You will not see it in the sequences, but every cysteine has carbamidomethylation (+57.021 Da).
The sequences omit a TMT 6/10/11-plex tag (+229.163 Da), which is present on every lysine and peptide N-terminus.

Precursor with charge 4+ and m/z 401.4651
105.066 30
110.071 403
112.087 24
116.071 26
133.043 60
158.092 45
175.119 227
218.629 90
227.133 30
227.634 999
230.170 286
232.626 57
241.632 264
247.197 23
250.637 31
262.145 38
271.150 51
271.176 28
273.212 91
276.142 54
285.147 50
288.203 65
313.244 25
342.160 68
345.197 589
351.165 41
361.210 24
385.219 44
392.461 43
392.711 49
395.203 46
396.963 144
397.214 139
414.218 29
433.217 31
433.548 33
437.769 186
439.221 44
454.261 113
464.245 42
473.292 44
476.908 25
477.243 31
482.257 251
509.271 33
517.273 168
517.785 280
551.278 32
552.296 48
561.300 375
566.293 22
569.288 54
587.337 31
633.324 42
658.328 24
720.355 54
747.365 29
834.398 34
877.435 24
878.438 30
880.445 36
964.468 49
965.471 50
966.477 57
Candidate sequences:
  DHSCKDNIR (99%)
Mass error: -2.3 ppm
Share of listed intensity explained: 67%
Backbone bonds with an ion: 7 of 8
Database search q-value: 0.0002
Protein match: EF-hand domain-containing protein 1 (EFHC1, Q5JVL4)
Measured neutral mass: 1601.831 Da
Residues the ladder does not order: D6-N7
Labelled peaks:
ion	m/z
immonium H	110.071
immonium R-NH3	112.087
immonium C(cam)	133.043
y1-NH3	158.092
y1	175.119
tag ion	230.170
b2-H2O++	232.626
b2++	241.632
y2-NH3	271.176
b3-H2O++	276.142
b3++	285.147
y2	288.203
b1	345.197
y3-NH3	385.219
parent-H2O++++	396.963
parent-NH3++++	397.214
y5++	437.769
b7+++	439.221
a2	454.261
b2-H2O	464.245
int KD	473.292
b2	482.257
y6-NH3++	509.271
y4	517.273
y6++	517.785
b3-H2O	551.278
y7-H2O++	552.296
y7++	561.300
b3	569.288
int KDN	587.337
int CKD	633.324
b7++	658.328
int SCKD	720.355
int CKDN	747.365

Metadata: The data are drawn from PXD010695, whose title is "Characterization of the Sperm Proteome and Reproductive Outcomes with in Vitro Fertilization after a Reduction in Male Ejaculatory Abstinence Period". Derived from Homo sapiens. Recorded for this sample: material: sperm from semen; clinical group: normal. The protease used was trypsin. The fragmentation method was HCD, and the measurements were made on Orbitrap Fusion.